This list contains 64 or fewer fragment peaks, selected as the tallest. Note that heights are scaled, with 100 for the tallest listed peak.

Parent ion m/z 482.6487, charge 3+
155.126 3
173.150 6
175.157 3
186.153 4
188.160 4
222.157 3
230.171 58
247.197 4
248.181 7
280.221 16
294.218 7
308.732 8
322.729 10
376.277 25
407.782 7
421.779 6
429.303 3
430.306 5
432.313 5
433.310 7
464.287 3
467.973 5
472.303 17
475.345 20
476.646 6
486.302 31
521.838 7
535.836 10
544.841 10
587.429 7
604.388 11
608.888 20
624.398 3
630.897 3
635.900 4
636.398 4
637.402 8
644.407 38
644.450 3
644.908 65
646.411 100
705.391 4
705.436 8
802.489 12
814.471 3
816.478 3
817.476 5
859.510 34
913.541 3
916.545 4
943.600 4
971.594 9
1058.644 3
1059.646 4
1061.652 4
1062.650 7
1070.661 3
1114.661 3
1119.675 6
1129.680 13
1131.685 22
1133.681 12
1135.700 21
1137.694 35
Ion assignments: 230.171 tag ion | 294.218 b1++ | 322.729 b2++ | 376.277 y1 | 421.779 b4++ | 475.345 y2 | 476.646 precursor-H2O+++ | 486.302 b5++ | 535.836 b6++ | 587.429 b1 | 604.388 y3 | 644.450 b2 | 705.436 y4 | 802.489 y5 | 859.510 y6 | 943.600 a5 | 971.594 b5 | 1070.661 b6
Candidate: (+229.16)-K(+229.16)GPTEVK(+229.16)
ID confidence: 99%
Alternative assignments: -
Calculated mass: 1444.9222 Da
Precursor mass error: +1.4 ppm
Explained intensity: 33%
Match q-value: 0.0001
Neutral mass: 1444.924 Da
Residues the ladder does not order: none

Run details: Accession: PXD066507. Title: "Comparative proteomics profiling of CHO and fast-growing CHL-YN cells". The specimen is from Cricetulus griseus. Recorded for this sample: tmt channels: CHO-K1-IgG cells, CHL-YN-IgG cells, lung tissue (triplicates); fraction: 24. Enzyme: trypsin. Mass spectrometer Orbitrap Fusion Lumos, fragmentation HCD.